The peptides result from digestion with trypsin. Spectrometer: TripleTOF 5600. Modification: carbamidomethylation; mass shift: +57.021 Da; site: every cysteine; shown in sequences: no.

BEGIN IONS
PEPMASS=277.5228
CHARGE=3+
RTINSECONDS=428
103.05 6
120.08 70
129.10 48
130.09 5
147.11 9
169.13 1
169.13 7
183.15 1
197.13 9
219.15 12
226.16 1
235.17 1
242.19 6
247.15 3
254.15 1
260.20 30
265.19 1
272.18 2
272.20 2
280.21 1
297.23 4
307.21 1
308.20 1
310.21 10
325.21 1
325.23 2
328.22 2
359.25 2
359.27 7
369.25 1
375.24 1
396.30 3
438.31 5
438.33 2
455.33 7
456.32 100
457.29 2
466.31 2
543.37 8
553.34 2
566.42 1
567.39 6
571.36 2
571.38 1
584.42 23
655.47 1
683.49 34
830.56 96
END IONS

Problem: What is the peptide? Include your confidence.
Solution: FVKPVLK
P(correct): 0.99

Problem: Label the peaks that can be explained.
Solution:
y1 147.11
y2 260.20
y3 359.27
y4 456.32
y5 584.42
y6 683.49
b2 247.15
b3 375.24
b5 571.36
y1-H2O 129.10
y1-NH3 130.09
y2-H2O 242.19
y4-H2O 438.31
y5-NH3 567.39
a2 219.15
a5 543.37
prec 830.56
int PV-CO 169.13
int PV 197.13
int KP 226.16
int PVL 310.21
immonium F 120.08

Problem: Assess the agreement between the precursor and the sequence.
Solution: The calculated m/z comes out at 277.5215, for an error of +4.8 ppm.

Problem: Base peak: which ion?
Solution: The peak at m/z 456.32 is y4: the last 4 residues (PVLK), charge 1+.